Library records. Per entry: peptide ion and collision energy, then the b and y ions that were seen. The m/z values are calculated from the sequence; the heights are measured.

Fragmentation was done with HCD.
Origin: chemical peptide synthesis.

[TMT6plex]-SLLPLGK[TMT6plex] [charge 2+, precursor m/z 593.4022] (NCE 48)
317.202	100	b1
376.276	13	y1
430.286	80	b2
433.297	35	y2
543.370	27	b3
546.381	11	y3
640.423	1	b4
643.434	40	y4
753.507	1	b5
756.518	4	y5

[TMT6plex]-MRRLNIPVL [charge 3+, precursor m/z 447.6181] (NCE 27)
132.102	50	y1
328.223	11	y3
450.774	16	b5^2
507.316	34	b6^2
555.842	13	b7^2
605.376	100	b8^2

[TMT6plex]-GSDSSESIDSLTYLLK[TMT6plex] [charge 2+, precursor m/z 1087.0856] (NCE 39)
287.192	14	b1
374.224	12	b2
376.276	100	y1
489.251	99	b3
489.360	61	y2
576.283	17	b4
602.444	35	y3
663.315	14	b5
765.507	22	y4
792.357	39	b6
866.555	22	y5
879.389	34	b7
979.639	6	y6
992.473	16	b8
1066.671	23	y7
1107.500	55	b9
1181.698	10	y8
1194.532	19	b10
1294.782	2	y9
1307.616	12	b11
1381.814	4	y10
1408.664	11	b12
1571.727	5	b13

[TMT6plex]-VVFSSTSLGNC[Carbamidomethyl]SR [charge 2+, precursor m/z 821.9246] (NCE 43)
175.119	34	y1
262.151	11	y2
329.239	100	b1
422.182	7	y3
428.307	38	b2
575.375	15	b3
593.246	7	y5
662.407	12	b4
706.330	6	y6
749.440	9	b5
793.362	8	y7
850.487	2	b6
894.410	4	y8
937.519	4	b7
981.442	3	y9
1068.474	6	y10
1215.542	3	y11
1314.611	6	y12

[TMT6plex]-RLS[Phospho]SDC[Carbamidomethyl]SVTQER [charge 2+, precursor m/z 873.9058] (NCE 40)
175.119	100	y1
304.162	11	y2
386.271	62	b1
432.220	9	y3
499.355	11	b2
533.268	12	y4
632.336	6	y5
719.368	6	y6
879.399	62	y7
994.426	5	y8
1081.458	11	y9

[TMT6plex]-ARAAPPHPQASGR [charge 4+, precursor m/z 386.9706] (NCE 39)
175.119	42	y1
229.158	24	b2^2
232.140	5	y2
264.676	18	b3^2
300.195	100	b4^2
301.207	6	b1
308.164	6	y6^2
310.854	1	b7^3
319.172	9	y3
343.205	1	b8^3
348.721	90	b5^2
390.210	43	y4
397.248	43	b6^2
457.308	3	b2
465.777	4	b7^2
518.268	39	y5
528.346	3	b3
599.383	9	b4
615.321	21	y6
696.435	1	b5
752.380	2	y7
849.433	1	y8

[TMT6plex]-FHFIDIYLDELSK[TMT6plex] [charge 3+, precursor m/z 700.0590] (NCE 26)
331.187	2	b3^2
376.276	32	y1
387.729	4	b4^2
445.242	57	b5^2
463.308	90	y2
467.276	2	y6^2
501.784	84	b6^2
514.298	4	b2
548.808	2	y7^2
576.392	40	y3
583.316	76	b7^2
639.858	23	b8^2
661.366	4	b3
697.371	83	b9^2
705.434	23	y4
761.893	100	b10^2
774.450	7	b4
818.435	16	b11^2
820.461	54	y5
861.951	8	b12^2
889.477	11	b5
933.545	20	y6
1002.561	17	b6
1096.609	8	y7
1165.624	13	b7
1209.693	2	y8
1278.708	4	b8
1324.720	2	y9
1393.735	3	b9
1522.778	2	b10